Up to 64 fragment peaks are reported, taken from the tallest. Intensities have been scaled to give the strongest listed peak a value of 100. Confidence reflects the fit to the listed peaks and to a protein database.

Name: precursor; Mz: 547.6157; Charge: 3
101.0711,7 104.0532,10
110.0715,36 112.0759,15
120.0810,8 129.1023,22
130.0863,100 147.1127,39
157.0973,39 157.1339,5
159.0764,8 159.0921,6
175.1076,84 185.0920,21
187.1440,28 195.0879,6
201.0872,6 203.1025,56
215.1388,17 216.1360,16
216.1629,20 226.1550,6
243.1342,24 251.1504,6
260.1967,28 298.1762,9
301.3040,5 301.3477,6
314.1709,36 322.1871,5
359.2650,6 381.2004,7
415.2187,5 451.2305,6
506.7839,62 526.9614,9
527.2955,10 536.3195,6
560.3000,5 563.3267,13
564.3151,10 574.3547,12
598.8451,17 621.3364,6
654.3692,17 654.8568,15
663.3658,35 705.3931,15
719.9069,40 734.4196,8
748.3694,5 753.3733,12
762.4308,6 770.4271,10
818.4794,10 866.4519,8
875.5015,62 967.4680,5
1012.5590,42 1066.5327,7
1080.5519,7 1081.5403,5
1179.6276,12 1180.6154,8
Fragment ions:
147.1127 → y1 +K
560.3000 → y5
748.3694 → y7 +GM
762.4308 → b6
1081.5403 → b9 +MGM
129.1023 → y1-H2O
130.0863 → y1-NH3
104.0532 → imm M
120.0810 → imm F
Top candidate: MRLLTFMGMAVENK
Probability correct: 90%
Other possibilities: none close
Modified residues: none
Elemental formula: C71H121N19O19S3
Explained intensity: 17%
Measured neutral mass: 1639.825 Da
Residues whose order the peaks leave open: M1-F6, G8-M9, A10-N13
Likely co-fragmented peptide: TTIEAIHGLMSQVIK, 3+, precursor 547.64. Ions: b2 203.1025, y2 260.1967, y3 359.2650, y5 574.3547, y6 705.3931, y7 818.4794, y8 875.5015, y9 1012.5590

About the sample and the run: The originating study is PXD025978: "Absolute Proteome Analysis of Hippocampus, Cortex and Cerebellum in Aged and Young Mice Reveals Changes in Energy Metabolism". This one is from Mus musculus. The sample: strain: C57BL/10J; extract: SDS lysate, MED FASP LysC and trypsin digest. Digestion was done with trypsin. Acquisition details: instrument Q Exactive HF, fragmentation HCD.